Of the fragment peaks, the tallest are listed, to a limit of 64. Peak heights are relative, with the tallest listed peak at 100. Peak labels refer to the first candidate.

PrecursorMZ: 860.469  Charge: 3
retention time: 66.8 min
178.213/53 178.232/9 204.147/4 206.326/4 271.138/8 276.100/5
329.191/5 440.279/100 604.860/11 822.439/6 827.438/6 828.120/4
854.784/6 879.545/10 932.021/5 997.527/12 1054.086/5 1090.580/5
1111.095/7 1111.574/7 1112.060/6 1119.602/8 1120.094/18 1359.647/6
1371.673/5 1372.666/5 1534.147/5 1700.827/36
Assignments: y3 +PGR = 329.19 | y8 = 879.55 | y8²⁺ = 440.28 | y11²⁺ +TLD = 604.86 | y17²⁺ = 932.02 | y18²⁺ +M = 997.53 | y19²⁺ +I = 1054.09 | y20²⁺ +M = 1119.60 | y21³⁺ +K(gg) = 827.44 | b11 = 1371.67 | b14 +TLD = 1700.83 | y20-NH3²⁺ = 1111.10 | prec-NH3³⁺ = 854.78 | y20²⁺ 13C = 1120.09 | b11 13C = 1372.67
Putative peptide: VK(gg)MIMATNRPDTLDPALLRPGR
Assignment confidence: good, 90%
Modifications: a diglycine remnant of ubiquitin on K2
Cleavages seen: 8 of 21
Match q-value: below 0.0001
Protein: 26S proteasome regulatory subunit 10B (PSMC6, P62333)
Position in protein: 273-294

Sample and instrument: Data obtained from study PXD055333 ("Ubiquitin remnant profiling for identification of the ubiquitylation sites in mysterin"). Source species: Homo sapiens. Sample details: strain: HEK293T; material: cells; genotype: mysterin wild type overexpression; extract: K-ε-GG ubiquitin remnant peptide enrichment. Protease for the digest: trypsin. Instrument and fragmentation method: Orbitrap Fusion Lumos, HCD.